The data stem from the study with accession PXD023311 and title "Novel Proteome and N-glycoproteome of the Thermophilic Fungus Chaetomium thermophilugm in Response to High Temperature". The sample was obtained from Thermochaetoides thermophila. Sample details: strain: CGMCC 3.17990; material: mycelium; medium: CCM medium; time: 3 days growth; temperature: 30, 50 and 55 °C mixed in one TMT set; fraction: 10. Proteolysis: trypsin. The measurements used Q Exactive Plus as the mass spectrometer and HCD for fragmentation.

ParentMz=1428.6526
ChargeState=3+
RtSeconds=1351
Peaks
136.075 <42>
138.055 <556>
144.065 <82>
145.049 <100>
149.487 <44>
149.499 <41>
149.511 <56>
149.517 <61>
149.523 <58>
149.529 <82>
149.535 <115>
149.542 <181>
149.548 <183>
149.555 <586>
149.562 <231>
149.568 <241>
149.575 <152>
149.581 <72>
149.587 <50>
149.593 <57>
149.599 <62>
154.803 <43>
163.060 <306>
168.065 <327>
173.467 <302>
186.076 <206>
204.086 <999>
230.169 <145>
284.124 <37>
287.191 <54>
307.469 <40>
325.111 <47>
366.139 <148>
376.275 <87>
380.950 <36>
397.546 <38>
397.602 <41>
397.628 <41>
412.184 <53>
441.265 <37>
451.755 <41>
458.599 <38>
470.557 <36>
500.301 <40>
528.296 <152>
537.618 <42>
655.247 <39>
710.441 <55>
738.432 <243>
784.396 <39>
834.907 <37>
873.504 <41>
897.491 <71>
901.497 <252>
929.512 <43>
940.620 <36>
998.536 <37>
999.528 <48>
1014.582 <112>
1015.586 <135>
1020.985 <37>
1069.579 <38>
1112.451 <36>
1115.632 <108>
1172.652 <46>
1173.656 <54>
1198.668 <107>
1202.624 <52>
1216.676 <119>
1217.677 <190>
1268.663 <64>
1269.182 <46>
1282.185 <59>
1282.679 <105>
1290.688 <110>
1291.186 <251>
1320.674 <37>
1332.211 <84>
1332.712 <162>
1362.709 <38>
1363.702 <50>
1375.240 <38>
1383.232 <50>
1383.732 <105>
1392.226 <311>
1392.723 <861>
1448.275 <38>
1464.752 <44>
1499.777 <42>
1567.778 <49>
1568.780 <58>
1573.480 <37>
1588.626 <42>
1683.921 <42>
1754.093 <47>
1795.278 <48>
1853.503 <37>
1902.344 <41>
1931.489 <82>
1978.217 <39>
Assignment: [TMT6plex]-GPGSPIYLTTPGEQSATGFN[Glycan:HexNAc2Hex8]K[TMT6plex] via the M+1 peak
How sure: 0.90
Modifications: a TMT 6/10/11-plex tag on the N-terminus, an N-glycan of composition HexNAc2Hex8 on N20 and a TMT 6/10/11-plex tag on K21; Matched intensity: 52%; Cleavages seen: 10 of 20; Measured neutral mass: 4282.936 Da (M+1 peak); Stretches of unproven order: P2-G3, P5-I6, P11-E13, Q14-N20
Matched peaks:
- y1, 376.275
- b1, 287.191
- b3, 441.265
- b4, 528.296
- b6, 738.432
- b7, 901.497
- b8, 1014.582
- b9, 1115.632
- b10, 1216.676
- b13, 1499.777
- b10-H2O, 1198.668
- a4, 500.301
- a6, 710.441
- a7, 873.504
- ox HexNAc fragment, 138.055
- ox HexNAc fragment, 144.065
- ox HexNAc-2H2O, 168.065
- ox HexNAc-H2O, 186.076
- ox HexNAc, 204.086
- ox HexHexNAc, 366.139
- Y0²⁺, 1290.688
- Y1²⁺, 1392.226
- PGE internal, 284.124
- PGEQ internal, 412.184
- imm Y, 136.075
- whole tag, 230.169
- b8 iso1, 1015.586
- b10 iso1, 1217.677
- Y0²⁺ iso1, 1291.186
- Y1²⁺ iso1, 1392.723